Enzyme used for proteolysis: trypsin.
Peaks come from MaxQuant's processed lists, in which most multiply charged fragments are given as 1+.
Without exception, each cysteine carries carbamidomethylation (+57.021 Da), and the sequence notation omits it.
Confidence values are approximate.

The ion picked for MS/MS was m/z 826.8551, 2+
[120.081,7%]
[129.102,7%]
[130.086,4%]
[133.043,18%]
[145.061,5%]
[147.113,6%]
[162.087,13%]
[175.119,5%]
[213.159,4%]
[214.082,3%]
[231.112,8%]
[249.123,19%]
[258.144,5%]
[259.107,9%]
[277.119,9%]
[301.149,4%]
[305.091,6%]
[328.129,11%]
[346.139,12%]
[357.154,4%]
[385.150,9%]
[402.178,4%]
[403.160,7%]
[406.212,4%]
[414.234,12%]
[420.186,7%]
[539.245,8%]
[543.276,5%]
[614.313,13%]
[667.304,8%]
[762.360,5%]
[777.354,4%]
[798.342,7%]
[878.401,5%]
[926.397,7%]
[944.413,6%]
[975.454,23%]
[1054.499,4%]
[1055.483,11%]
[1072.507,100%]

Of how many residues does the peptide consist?
Peptide length = 14 residues.

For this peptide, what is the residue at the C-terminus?
Lysine, K.

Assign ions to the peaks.
147.113 y1; 406.212 y3; 777.354 y6; 878.401 y7; 975.454 y8; 1072.507 y9; 277.119 b2; 129.102 y1-18; 130.086 y1-17; 258.144 y2-17; 1054.499 y9-18; 1055.483 y9-17; 259.107 b2-18; 346.139 b3-18; 403.160 b4-18; 249.123 a2; 145.061 internal-SG; 305.091 internal-SGC; 539.245 internal-PPTNE; 667.304 internal-PPTNEQ; 120.081 Imm-F; 133.043 Imm-C(cam)

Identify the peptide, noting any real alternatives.
EFSGCPPTNEQMQK, confident, 99%

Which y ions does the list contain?
y1, y3, y6, y7, y8 and y9.

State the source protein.
Eukaryotic translation initiation factor 3 subunit M (LOC118263919, A0A2H1VD71, Spodoptera frugiperda), residues 152 to 165.

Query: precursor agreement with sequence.
Using the theoretical m/z of 826.8558, one obtains an error of -0.8 ppm.

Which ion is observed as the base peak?
The ion y9 gives the peak at m/z 1072.507; it corresponds to the last 9 residues (PPTNEQMQK), charge 1+.